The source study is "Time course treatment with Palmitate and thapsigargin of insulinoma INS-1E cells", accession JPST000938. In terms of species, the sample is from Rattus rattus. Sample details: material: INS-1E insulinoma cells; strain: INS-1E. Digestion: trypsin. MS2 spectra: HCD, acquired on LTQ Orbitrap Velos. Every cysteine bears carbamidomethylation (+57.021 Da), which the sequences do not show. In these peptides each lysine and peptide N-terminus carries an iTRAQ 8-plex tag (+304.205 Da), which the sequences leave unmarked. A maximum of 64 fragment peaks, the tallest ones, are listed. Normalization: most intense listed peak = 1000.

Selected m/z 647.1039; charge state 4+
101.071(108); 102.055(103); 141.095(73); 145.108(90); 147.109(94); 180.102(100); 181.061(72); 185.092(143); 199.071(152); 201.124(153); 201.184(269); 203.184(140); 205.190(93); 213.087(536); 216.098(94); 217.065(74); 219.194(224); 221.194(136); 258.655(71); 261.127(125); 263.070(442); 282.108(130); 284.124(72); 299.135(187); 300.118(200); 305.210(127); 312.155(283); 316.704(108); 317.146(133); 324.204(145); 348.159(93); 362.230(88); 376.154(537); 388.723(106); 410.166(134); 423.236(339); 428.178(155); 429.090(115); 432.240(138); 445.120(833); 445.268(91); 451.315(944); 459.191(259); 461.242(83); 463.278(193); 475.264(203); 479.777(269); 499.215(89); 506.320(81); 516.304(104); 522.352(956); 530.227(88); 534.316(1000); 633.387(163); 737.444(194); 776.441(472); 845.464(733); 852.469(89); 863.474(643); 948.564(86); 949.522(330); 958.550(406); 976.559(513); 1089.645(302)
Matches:
#1 GTALESLIM(ox)DITAPDSQAK (confidence 99%)
Calculated mass: 2584.3879 Da | Observed mass: 2584.386 Da
Peak labels: Q immonium 101.071, E immonium 102.055, int(PD-CO) 185.092, int(SL) 201.124, int(PD) 213.087, int(SQ) 216.098, int(IM(ox)) 261.127, int(M(ox)D) 263.070, int(PDS-H2O) 282.108, int(APD) 284.124, int(PDS) 300.118, cleaved tag 305.210, b1+ 362.230, int(IM(ox)D) 376.154, int(PDSQ) 428.178, b2-H2O+ 445.268, y1+ 451.315, int(SLIM(ox)) 461.242, b2+ 463.278, y6++ 475.264, int(PDSQA) 499.215, a3+ 506.320, b3-H2O+ 516.304, y2+ 522.352, b3+ 534.316, y3-NH3+ 633.387, y4+ 737.444, b5+ 776.441, b6-H2O+ 845.464, y5+ 852.469, b6+ 863.474, a7+ 948.564, y6+ 949.522, b7-H2O+ 958.550, b7+ 976.559, b8+ 1089.645